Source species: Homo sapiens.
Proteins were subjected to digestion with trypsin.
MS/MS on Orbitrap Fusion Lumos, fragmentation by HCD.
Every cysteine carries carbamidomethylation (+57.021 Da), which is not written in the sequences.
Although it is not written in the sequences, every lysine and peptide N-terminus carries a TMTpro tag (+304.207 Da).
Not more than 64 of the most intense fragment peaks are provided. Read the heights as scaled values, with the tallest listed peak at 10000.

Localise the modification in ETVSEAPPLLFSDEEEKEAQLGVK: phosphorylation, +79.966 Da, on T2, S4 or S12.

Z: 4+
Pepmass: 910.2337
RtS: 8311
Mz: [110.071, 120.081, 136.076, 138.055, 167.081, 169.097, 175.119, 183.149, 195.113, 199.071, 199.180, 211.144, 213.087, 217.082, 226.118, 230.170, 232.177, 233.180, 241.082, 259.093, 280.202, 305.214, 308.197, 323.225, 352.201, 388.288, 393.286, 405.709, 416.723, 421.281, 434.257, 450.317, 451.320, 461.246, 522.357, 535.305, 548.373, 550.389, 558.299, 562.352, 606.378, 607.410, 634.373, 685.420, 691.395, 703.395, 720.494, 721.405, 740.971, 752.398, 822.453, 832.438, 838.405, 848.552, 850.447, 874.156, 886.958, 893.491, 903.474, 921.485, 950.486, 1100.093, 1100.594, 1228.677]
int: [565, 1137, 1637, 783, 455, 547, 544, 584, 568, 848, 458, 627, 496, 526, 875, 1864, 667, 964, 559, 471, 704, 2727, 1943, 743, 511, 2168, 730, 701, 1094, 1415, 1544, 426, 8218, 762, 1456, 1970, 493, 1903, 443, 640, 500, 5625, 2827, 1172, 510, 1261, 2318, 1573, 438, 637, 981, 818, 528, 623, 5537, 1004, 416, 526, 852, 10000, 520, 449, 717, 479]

On the basis of b4 at 721.405, b5 at 850.447 and b6 at 921.485, the site that fits is S12, not S4. The ion evidence from b3 at 634.373, b5 at 850.447 and b6 at 921.485 matches a modified S12 and not a modification on T2. The modification is assigned to S12: ETVSEAPPLLFS(ph)DEEEKEAQLGVK.

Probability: 0.99
Peak annotations:
m/z 120.081: imm(F)
m/z 169.097: internal AP
m/z 183.149: internal PL-CO
m/z 195.113: internal PP
m/z 199.071: internal SE-H2O
m/z 211.144: internal PL
m/z 217.082: internal SE
m/z 241.082: internal EE-H2O
m/z 259.093: internal EE
m/z 305.214: whole tag
m/z 308.197: internal PPL
m/z 421.281: internal PPLL
m/z 434.257: b1
m/z 451.320: y1
m/z 535.305: b2
m/z 550.389: y2
m/z 562.352: internal EK
m/z 606.378: a3
m/z 607.410: y3
m/z 634.373: b3
m/z 691.395: internal EEK
m/z 703.395: b4-H2O
m/z 720.494: y4
m/z 721.405: b4
m/z 740.971: y8++
m/z 822.453: a5
m/z 832.438: b5-H2O
m/z 848.552: y5
m/z 850.447: b5
m/z 893.491: a6
m/z 903.474: b6-H2O
m/z 921.485: b6
m/z 1100.093: y14-H3PO4++
m/z 1100.594: y14-H3PO4++ 13C
m/z 1228.677: b9